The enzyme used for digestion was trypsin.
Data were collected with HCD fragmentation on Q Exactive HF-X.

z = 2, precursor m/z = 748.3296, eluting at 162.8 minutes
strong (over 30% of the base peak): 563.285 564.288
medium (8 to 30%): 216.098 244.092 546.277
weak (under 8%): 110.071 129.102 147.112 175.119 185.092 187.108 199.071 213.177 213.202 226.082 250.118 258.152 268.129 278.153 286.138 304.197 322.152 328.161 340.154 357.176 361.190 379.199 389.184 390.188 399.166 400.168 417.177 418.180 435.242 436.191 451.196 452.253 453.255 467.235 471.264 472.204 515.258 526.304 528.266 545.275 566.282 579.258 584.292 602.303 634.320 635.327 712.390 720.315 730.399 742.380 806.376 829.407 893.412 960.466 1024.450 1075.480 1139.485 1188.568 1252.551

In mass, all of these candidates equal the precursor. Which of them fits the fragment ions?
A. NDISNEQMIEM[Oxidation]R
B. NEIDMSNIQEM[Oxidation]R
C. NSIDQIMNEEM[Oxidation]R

Option B, NEIDMSNIQEM[Oxidation]R.

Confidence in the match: 99%
Identified fragments: y1 (175.12), a2 (216.10), b2-H2O (226.08), b2 (244.09), y2 (322.15), b3-NH3 (340.15), b3 (357.18), y3 (451.20), b4 (472.20), y4-CH4SO (515.26), y4 (579.26), y6-CH4SO (742.38), y6 (806.38), y7 (893.41), y8 (1024.45), y9-CH4SO (1075.48), y9 (1139.49), y10-CH4SO (1188.57), y10 (1252.55)